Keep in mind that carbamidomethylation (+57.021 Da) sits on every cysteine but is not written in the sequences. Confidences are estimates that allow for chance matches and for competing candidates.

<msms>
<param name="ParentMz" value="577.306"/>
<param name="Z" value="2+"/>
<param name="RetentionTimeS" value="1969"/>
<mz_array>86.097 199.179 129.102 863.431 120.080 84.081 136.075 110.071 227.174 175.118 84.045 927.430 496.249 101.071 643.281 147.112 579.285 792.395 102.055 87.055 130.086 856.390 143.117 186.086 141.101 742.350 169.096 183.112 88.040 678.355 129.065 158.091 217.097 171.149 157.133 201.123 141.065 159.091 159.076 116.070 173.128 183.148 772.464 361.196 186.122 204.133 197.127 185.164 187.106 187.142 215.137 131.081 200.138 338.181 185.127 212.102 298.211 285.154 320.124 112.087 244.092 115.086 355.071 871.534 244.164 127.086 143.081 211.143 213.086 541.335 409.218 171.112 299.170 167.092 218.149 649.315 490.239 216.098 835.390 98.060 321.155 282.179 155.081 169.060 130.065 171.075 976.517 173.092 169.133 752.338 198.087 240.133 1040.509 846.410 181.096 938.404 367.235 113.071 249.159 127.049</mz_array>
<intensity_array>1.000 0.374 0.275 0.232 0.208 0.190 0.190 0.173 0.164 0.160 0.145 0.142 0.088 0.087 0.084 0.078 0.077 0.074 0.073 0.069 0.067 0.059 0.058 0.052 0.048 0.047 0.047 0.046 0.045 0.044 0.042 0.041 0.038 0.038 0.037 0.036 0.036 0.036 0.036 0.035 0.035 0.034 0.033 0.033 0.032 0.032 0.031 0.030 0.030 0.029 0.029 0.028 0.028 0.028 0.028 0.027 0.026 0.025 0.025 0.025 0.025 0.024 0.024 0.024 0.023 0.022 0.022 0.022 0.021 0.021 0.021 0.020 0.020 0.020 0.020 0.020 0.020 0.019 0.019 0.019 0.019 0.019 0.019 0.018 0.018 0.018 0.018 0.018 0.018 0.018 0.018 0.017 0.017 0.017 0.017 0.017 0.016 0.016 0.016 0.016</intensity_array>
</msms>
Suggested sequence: LLANVM(ox)SAYR
Est. probability: 0.99
Elemental formula: C50H84N14O15S | Theoretical neutral mass: 1152.5961 Da | Intensity explained: 53% | Bond coverage: 9 of 9 | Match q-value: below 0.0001 | Source protein: proteasome endopeptidase complex (PTTT1_LOCUS38159, A0A8J9X507) | Protein's organism: Phaeodactylum tricornutum | Order taken from the database: none
Explained peaks: 86.097 Imm-L/I, 199.179 a2, 863.431 y8-CH4SO, 136.075 Imm-Y, 227.174 b2, 175.118 y1, 927.430 y8, 496.249 y4, 643.281 y5, 579.285 y5-CH4SO, 792.395 y7-CH4SO, 87.055 Imm-N, 856.390 y7, 186.086 AN internal, 742.350 y6, 678.355 y6-CH4SO, 158.091 y1-NH3, 157.133 LA-CO internal, 141.065 SA-H2O internal, 159.076 SA internal, 131.081 SA-CO internal, 338.181 y2, 185.127 LA internal, 298.211 b3, 285.154 ANV internal, 112.087 Imm-R-NH3, 409.218 y3, 299.170 LAN internal, 321.155 y2-NH3, 976.517 y9-CH4SO, 1040.509 y9

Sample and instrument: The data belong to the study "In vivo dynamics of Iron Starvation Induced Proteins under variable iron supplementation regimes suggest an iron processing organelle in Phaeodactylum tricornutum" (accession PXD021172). The sample under study is from Phaeodactylum tricornutum. Experimental condition: material: cells. Proteolysis: trypsin. Measured on Q Exactive Plus.